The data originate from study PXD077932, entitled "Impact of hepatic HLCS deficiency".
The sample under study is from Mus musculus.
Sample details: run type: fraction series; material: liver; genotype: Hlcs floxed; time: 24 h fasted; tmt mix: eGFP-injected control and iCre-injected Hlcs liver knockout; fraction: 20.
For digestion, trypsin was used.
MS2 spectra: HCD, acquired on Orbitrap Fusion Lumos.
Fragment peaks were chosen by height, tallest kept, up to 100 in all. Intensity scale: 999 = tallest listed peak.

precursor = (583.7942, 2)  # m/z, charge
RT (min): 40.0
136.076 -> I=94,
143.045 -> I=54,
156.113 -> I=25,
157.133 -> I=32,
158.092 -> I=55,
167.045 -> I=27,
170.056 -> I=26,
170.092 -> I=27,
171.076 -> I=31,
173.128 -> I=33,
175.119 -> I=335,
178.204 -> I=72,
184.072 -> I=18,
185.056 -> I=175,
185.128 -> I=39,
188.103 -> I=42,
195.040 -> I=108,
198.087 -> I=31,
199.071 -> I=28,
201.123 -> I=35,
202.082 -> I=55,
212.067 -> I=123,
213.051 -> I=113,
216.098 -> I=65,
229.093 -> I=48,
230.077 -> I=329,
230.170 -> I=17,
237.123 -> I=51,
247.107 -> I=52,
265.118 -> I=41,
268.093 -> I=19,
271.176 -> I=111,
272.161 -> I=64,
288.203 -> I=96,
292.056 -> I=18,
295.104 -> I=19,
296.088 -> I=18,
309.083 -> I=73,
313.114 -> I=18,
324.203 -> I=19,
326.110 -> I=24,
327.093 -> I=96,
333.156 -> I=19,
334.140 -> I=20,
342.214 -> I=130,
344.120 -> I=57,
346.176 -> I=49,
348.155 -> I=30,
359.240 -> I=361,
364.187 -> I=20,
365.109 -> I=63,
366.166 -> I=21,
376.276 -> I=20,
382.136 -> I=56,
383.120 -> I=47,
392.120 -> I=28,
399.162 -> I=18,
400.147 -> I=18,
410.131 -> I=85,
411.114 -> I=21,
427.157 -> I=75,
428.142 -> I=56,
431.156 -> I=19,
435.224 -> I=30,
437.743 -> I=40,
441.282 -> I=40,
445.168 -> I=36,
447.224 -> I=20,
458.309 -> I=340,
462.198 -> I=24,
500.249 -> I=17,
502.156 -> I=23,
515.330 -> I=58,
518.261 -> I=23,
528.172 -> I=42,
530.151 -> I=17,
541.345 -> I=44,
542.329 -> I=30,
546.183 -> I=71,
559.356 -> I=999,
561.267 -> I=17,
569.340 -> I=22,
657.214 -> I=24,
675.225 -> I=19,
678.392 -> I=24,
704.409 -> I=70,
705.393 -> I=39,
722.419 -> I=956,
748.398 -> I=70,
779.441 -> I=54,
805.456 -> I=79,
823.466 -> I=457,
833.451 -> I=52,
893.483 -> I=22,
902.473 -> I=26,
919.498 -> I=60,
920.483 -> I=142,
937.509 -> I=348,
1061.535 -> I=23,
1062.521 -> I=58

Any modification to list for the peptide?
No modification to report.

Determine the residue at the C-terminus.
Arginine [R].

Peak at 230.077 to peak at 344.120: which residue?
Delta = 114.043; match: asparagine (N) (residue mass 114.043).

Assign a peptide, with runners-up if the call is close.
DNNTYTVALR
How sure: near certain, 99%

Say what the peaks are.
136.08 [imm Y] | 157.13 [int(AL-28)] | 158.09 [y(1)-17] | 173.13 [int(TV-28)] | 175.12 [y(1)] | 185.13 [int(AL)] | 188.10 [int(NT-28)] | 198.09 [int(NT-18)] | 201.12 [int(TV)] | 202.08 [a(2)] | 212.07 [b(2)-18] | 213.05 [b(2)-17] | 216.10 [int(NT)] | 229.09 [int(NN)] | 230.08 [b(2)] | 237.12 [int(TY-28)] | 247.11 [int(TY-18)] | 265.12 [int(TY)] | 271.18 [y(2)-17] | 272.16 [int(TVA)] | 288.20 [y(2)] | 326.11 [b(3)-18] | 327.09 [b(3)-17] | 342.21 [y(3)-17] | 344.12 [b(3)] | 346.18 [int(YTV-18)] | 348.16 [int(TYT-18)] | 359.24 [y(3)] | 364.19 [int(YTV)] | 366.17 [int(TYT)] | 427.16 [b(4)-18] | 428.14 [b(4)-17] | 435.22 [int(YTVA)] | 441.28 [y(4)-17] | 445.17 [b(4)] | 458.31 [y(4)] | 541.35 [y(5)-18] | 542.33 [y(5)-17] | 559.36 [y(5)] | 704.41 [y(6)-18] | 705.39 [y(6)-17] | 722.42 [y(6)] | 805.46 [y(7)-18] | 823.47 [y(7)] | 919.50 [y(8)-18] | 920.48 [y(8)-17] | 937.51 [y(8)]